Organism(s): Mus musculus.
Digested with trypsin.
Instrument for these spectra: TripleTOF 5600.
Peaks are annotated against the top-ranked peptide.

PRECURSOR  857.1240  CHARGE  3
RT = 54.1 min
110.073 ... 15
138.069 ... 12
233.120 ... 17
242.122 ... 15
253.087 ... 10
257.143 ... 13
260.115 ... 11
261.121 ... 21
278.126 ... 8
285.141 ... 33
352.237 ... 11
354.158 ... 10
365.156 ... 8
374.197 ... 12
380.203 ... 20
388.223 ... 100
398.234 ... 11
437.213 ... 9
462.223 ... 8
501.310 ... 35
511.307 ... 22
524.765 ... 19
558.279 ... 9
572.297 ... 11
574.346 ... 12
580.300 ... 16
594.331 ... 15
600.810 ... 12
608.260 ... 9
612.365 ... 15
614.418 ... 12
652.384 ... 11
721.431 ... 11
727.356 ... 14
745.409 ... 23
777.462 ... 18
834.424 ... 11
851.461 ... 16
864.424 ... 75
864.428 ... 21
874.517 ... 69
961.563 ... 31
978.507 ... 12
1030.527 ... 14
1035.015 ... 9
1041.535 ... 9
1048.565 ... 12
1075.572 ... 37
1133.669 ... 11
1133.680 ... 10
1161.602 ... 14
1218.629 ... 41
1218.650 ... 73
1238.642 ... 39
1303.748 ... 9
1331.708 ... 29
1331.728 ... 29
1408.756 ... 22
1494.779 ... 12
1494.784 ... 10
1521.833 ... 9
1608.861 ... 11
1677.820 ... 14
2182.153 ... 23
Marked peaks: 388.22 y4, 501.31 y5 +I, 777.46 y7 +YI, 874.52 y8 +P, 1075.57 y10 +NS, 1238.64 y11 +Y, 1408.76 y13 +GI, 1521.83 y14 +L, 1608.86 y15 +S, 511.31 b4, 864.43 b7 +THD, 524.77 b9^2 +PS, 1161.60 b10 +L, 1218.63 b11 +G, 1331.71 b12 +I, 1494.78 b13 +Y, 1035.02 b18^2, 2182.15 b19 +I, 380.20 b3-H2O, 594.33 b5-H2O, 1030.53 b9-H2O, 572.30 b10-H2O^2, 600.81 b11-H2O^2, 1677.82 b15-H2O, 257.14 a2, 851.46 p-NH3^3, 110.07 H immonium
Suggested sequence: HFILTHDPSLGIYNSPYIIPGSK
Match probability: 99%
Other contenders: nothing close
Calculated monoisotopic mass: 2568.3377 Da; Precursor mass error: +4.9 ppm; Intensity explained: 52%; Backbone bonds with an ion: 12 of 22; Stretches of unproven order: H1-L4, T5-D7, N14-S15, Y17-I18, P20-K23